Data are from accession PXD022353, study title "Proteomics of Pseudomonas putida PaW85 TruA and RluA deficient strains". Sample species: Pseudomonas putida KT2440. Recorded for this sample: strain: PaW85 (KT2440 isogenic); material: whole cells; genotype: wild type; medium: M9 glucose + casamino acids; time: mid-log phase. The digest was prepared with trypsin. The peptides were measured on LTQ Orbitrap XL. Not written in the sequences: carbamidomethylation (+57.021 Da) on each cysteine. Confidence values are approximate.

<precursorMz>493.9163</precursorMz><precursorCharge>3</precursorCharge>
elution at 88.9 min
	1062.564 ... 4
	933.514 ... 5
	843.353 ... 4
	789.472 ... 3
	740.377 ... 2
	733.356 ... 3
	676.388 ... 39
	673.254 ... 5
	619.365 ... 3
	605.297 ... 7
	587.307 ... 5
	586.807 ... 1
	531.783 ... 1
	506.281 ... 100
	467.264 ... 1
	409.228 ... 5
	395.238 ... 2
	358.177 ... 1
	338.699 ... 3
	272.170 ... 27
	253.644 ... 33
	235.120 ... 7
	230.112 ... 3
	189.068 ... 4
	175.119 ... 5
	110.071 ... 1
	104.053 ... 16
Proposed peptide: MGTQEGSIGLPHPR [secure, 99%]
Mods: none | Formula: C62H102N20O20S | Calculated mass: 1478.7300 Da | Cleavages seen: 10 of 13 | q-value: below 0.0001 | Organism: Pseudomonas putida | Observed mass: 1478.727 Da
Peak labels: 175.119 [y1 +R]; 272.170 [y2 +P]; 409.228 [y3 +H]; 506.281 [y4 +P]; 253.644 [y4^2+]; 619.365 [y5 +L]; 676.388 [y6 +G]; 338.699 [y6^2+]; 789.472 [y7 +I]; 395.238 [y7^2+]; 933.514 [y9 +GS]; 467.264 [y9^2+]; 1062.564 [y10 +E]; 531.783 [y10^2+]; 189.068 [b2 +MG]; 586.807 [y11-H2O^2+]; 587.307 [y11-NH3^2+]; 673.254 [b7-H2O]; 230.112 [int TQ]; 235.120 [int PH]; 104.053 [imm(M)]; 110.071 [imm(H)]